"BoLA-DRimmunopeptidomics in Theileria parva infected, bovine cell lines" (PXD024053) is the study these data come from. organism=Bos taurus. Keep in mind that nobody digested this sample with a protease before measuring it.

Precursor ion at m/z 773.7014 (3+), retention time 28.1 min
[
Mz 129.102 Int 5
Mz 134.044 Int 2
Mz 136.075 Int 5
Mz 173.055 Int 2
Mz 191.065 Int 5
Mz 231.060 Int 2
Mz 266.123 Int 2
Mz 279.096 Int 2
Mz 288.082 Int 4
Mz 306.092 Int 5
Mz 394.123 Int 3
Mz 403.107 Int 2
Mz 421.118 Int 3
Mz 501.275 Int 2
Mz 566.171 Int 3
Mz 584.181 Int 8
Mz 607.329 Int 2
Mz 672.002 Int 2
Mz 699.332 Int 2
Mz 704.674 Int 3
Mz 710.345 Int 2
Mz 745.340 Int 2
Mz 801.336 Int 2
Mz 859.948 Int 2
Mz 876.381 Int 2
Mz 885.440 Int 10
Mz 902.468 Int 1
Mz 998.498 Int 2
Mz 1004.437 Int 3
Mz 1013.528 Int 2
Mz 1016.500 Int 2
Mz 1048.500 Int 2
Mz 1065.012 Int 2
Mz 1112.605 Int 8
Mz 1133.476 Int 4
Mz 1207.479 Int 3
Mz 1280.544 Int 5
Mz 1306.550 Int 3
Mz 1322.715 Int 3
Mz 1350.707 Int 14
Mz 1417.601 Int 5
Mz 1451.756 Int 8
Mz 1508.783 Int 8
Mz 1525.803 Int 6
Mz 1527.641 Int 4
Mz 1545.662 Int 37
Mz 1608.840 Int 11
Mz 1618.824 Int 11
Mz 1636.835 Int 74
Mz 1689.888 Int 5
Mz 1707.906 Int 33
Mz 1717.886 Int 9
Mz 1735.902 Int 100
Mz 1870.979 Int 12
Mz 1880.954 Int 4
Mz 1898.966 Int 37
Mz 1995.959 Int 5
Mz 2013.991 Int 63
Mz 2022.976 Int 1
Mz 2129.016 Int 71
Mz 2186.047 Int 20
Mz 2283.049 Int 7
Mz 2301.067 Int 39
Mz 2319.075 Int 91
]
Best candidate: GVRTSPTGEKVTHTGQVYDDGD
Assignment confidence: very strong, 99%
Intensity explained: 82%; Bonds covered: 14 of 21; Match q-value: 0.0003; Species: Bos taurus; Observed mass: 2318.082 Da
Fragment assignments: {"a2": 129.10, "y1": 134.04, "imm. Y": 136.08, "y2-H2O": 173.06, "y2": 191.07, "internal-DD": 231.06, "internal-YD": 279.10, "y3-H2O": 288.08, "y3": 306.09, "internal-YDD": 394.12, "y4-H2O": 403.11, "y4": 421.12, "b5": 501.28, "y5-H2O": 566.17, "y5": 584.18, "b12++": 607.33, "b17-NH3++": 859.95, "b9": 885.44, "b19-H2O++": 998.50, "b10": 1013.53, "b20++": 1065.01, "b11": 1112.61, "y11": 1207.48, "y12": 1306.55, "a13": 1322.72, "b13": 1350.71, "b14": 1451.76, "b15": 1508.78, "a16": 1608.84, "b16-H2O": 1618.82, "b16": 1636.84, "a17": 1707.91, "b17-H2O": 1717.89, "b17": 1735.90, "a18": 1870.98, "b18-H2O": 1880.95, "b18": 1898.97, "b19": 2013.99, "b20": 2129.02, "b21": 2186.05, "precursor": 2319.08}